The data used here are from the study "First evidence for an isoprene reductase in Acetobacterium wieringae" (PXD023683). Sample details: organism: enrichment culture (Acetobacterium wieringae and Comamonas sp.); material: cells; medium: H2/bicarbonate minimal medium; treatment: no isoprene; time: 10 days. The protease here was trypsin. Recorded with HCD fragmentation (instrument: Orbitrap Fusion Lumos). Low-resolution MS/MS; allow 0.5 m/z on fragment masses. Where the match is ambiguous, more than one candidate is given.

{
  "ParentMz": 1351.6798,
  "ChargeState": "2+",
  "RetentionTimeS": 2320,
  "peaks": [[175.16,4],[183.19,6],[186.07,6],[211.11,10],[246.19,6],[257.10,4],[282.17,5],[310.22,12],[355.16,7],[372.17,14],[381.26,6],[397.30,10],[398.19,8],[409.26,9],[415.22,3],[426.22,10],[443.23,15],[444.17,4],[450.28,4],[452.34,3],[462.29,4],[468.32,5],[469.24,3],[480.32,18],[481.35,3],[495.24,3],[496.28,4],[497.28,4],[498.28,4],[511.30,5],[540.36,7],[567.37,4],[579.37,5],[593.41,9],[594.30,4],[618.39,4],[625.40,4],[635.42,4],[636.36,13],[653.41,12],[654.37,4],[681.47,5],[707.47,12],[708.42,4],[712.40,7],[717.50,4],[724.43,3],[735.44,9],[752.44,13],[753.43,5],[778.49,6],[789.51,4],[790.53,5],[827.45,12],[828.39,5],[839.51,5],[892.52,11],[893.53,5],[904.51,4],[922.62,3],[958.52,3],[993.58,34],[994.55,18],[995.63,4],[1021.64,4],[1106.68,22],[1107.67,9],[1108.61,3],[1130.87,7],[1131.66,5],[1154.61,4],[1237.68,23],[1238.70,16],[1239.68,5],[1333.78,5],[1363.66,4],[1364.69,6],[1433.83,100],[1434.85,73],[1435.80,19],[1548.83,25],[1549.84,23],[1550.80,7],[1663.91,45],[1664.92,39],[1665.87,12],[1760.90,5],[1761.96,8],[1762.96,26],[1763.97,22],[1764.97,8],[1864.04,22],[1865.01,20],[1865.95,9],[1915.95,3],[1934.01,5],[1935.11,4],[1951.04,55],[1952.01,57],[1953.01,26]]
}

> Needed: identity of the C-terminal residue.
R (arginine).

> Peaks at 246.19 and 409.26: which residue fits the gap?
Gap: 163.07 | Match: tyrosine (Y) | Residue mass: 163.06

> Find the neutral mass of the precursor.
2701.345 Da [(m/z − 1.00728) × 2].

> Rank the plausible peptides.
  ANADAPIVSTVDDPVMITNANLAYAR	99%

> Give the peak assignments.
* 175.16 = y1
* 186.07 = b2
* 246.19 = y2
* 257.10 = b3
* 355.16 = b4-17
* 372.17 = b4
* 409.26 = y3
* 415.22 = a5
* 426.22 = b5-17
* 443.23 = b5
* 444.17 = b5 isotope
* 462.29 = y4-18
* 480.32 = y4
* 481.35 = y4 isotope
* 540.36 = b6
* 593.41 = y5
* 594.30 = y5 isotope
* 625.40 = a7
* 635.42 = b7-18
* 636.36 = b7-17
* 653.41 = b7
* 654.37 = b7 isotope
* 707.47 = y6
* 708.42 = y6 isotope
* 717.50 = y13^2
* 724.43 = a8
* 735.44 = b8-17
* 752.44 = b8
* 753.43 = b8 isotope
* 778.49 = y7
* 839.51 = b9
* 892.52 = y8
* 893.53 = y8 isotope
* 922.62 = b10-18
* 993.58 = y9
* 994.55 = y9 isotope
* 1021.64 = b11-18
* 1106.68 = y10
* 1107.67 = y10 isotope
* 1130.87 = y21^2
* 1154.61 = b12
* 1237.68 = y11
* 1238.70 = y11 isotope
* 1433.83 = y13
* 1434.85 = y13 isotope
* 1548.83 = y14
* 1549.84 = y14 isotope
* 1663.91 = y15
* 1664.92 = y15 isotope
* 1762.96 = y16
* 1763.97 = y16 isotope
* 1864.04 = y17
* 1865.01 = y17 isotope
* 1934.01 = y18-17
* 1935.11 = y18-17 isotope
* 1951.04 = y18
* 1952.01 = y18 isotope

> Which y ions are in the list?
y1, y2, y3, y4, y5, y6, y7, y8, y9, y10, y11, y13, y14, y15, y16, y17, y18 and y21.

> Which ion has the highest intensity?
Peak at m/z 1433.83, assigned y13: the last 13 residues (PVMITNANLAYAR), charge 1+.

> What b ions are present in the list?
b2, b3, b4, b5, b6, b7, b8, b9 and b12.

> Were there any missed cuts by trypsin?
No, none.